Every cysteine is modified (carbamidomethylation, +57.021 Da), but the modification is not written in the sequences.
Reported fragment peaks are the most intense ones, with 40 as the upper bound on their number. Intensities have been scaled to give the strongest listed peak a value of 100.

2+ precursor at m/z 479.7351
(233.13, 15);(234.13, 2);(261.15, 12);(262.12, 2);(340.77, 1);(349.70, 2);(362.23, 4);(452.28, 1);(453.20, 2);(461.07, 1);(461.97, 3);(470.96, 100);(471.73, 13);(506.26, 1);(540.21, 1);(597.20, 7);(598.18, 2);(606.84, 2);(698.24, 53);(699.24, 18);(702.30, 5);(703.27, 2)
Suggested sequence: FITGSYDR
Posterior probability: 99%
Close rivals: none in contention
Theoretical neutral mass: 957.4556 Da
Intensity explained: 86%
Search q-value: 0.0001
Neutral mass: 957.456 Da
Annotation: 453.20 (y(3)+ +YDR), 597.20 (y(5)+ +GS), 698.24 (y(6)+ +T), 349.70 (y(6)++), 261.15 (b(2)+ +FI), 362.23 (b(3)+ +T), 506.26 (b(5)+ +GS), 233.13 (a(2)+), 470.96 (precursor-H2O++), 598.18 (y(5)+ 13C), 699.24 (y(6)+ 13C)

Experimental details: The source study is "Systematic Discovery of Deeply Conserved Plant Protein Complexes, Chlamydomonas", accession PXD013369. The sample originates from Chlamydomonas reinhardtii. Recorded for this sample: run type: fraction series; material: whole cells; fraction: 50. Enzyme used for proteolysis: trypsin. These are CID spectra. Low-resolution MS/MS; allow 0.5 m/z on fragment masses.